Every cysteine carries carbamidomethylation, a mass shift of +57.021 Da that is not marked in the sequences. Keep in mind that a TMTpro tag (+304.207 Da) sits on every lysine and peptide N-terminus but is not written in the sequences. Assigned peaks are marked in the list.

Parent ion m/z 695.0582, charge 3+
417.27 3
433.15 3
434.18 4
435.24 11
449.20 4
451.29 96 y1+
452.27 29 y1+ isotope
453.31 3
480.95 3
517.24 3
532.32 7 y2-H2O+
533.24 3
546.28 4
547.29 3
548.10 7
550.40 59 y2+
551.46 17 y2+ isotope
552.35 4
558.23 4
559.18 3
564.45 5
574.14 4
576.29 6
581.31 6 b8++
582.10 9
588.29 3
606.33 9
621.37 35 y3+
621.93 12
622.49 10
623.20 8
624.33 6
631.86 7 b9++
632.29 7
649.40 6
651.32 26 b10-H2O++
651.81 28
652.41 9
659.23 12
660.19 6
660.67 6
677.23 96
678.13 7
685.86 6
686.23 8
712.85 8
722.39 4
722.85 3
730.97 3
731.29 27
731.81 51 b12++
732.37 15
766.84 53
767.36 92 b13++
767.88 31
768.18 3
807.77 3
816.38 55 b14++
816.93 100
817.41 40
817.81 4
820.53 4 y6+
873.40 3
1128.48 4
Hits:
- LELEGDEATGAAAVK isolated at M+1, high
- M[+15.9949]VAGQEVSAWRPK, very low
Theoretical neutral mass: 2081.1501 Da; Matched intensity: 43%; Bond coverage: 5 of 14; Neutral mass: 2082.153 Da (M+1 peak)

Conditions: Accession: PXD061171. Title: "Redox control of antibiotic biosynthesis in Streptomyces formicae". The sample was sourced from Streptomyces formicae. Biomass from SFM agar (5 days, cellophane) lysed in SDS, chloroform/methanol precipitation, trypsin digestion in SDC, TMT16plex labelling, pooled, high-pH reversed-phase fractionation, LC-MS/MS on Orbitrap Eclipse. Proteins were proteolysed with trypsin. Instrument: Orbitrap Eclipse; fragmentation: CID. Fragment masses are of low resolution, good to about 0.5 m/z.